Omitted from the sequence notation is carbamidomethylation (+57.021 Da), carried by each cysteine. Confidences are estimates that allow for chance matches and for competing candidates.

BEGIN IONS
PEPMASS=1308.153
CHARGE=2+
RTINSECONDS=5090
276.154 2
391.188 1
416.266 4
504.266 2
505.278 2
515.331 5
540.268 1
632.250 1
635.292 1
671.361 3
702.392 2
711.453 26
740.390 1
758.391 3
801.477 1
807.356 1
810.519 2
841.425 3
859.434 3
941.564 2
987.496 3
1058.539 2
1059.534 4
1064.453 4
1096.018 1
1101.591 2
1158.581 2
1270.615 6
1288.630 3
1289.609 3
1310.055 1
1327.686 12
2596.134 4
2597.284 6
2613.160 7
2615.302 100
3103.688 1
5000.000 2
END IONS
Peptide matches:
#1 SILIDESTQATEPECMVPVVLGAR | 99%
Mods: only the fixed ones
Molecular formula: C111H187N29O39S2
Share of listed intensity explained: 78%
Bonds covered: 12 of 23
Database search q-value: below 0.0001
Stretches of unproven order: S1-E6, T11-E12, P13-E14, P18-V19, L21-R24
Peaks accounted for: 416.266 y4 | 515.331 y5 | 671.361 b6 | 711.453 y7 | 740.390 b7-H2O | 758.391 b7 | 810.519 y8 | 841.425 b8-H2O | 859.434 b8 | 941.564 y9 | 987.496 b9 | 1058.539 b10 | 1101.591 y10 | 1270.615 b12-H2O | 1288.630 b12 | 1327.686 y12 | 2615.302 prec

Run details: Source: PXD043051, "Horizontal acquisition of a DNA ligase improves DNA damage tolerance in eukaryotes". Origin (species): Adineta vaga. Experimental condition: material: whole animal soluble protein extract. Proteolysis: trypsin. Spectra were acquired on timsTOF Pro.